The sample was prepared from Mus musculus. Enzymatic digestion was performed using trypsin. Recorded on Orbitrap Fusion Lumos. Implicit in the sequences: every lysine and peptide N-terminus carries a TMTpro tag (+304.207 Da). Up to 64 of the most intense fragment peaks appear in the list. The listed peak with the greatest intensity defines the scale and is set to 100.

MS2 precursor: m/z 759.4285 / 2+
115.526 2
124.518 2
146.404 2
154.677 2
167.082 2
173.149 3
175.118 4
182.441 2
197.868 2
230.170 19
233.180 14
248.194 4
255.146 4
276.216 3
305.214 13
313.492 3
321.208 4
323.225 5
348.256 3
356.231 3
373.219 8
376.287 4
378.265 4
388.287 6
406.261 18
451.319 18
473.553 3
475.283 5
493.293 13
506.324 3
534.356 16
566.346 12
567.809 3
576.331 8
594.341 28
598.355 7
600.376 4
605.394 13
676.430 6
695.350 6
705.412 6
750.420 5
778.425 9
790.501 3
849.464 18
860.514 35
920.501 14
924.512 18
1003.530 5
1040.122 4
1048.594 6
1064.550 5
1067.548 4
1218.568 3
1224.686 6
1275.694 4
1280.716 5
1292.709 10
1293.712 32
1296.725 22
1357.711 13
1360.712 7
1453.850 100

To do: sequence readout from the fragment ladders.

Precursor m/z = 759.4285, charge = 2+, neutral mass = 1516.842 Da.

The y-ion series, read from the C-terminus, with a start of 19.018 (water plus a proton):
y1 451.319: +432.301 = K(+304.21)
y2 598.355: +147.036 = M(+15.99)
y(n) 924.512: +326.157 = an unread stretch
Step from the final y ion to the whole peptide (MH+): 593.34 = an unread stretch

Series: b; read from: N-terminus; start: a proton (1.007):
b1 406.261: +405.254 = T with the terminal +304.21
b2 493.293: +87.032 = S
b3 594.341: +101.048 = T
b5 778.425: +184.084 = tentatively P + S, order unknown
b6 849.464: +71.039 = A
b7 920.501: +71.037 = A
Going from the last b ion to the whole peptide (MH+ minus water): 579.34 = tentatively K(+304.21) + M(+15.99), order unknown

Reading, N- to C-terminus: TST<gap 184.084>AAM[Oxidation]K (unresolved stretches are given as masses).

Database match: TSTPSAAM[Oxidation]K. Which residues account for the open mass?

184.084: PS, 184.085 by calculation
The peptide's calculated mass is 1516.842 Da.

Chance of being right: 0.99
Fragment annotation:
* 451.32 = y1
* 598.36 = y2
* 924.51 = y6
* 406.26 = b1
* 493.29 = b2
* 594.34 = b3
* 778.43 = b5
* 849.46 = b6
* 920.50 = b7
* 534.36 = y2-64
* 605.39 = y3-64
* 676.43 = y4-64
* 860.51 = y6-64
* 1048.59 = y8-64
* 475.28 = b2-18
* 576.33 = b3-18
* 1003.53 = b8-64
* 378.27 = a1
* 566.35 = a3
* 750.42 = p-18^2+
* 305.21 = intact tag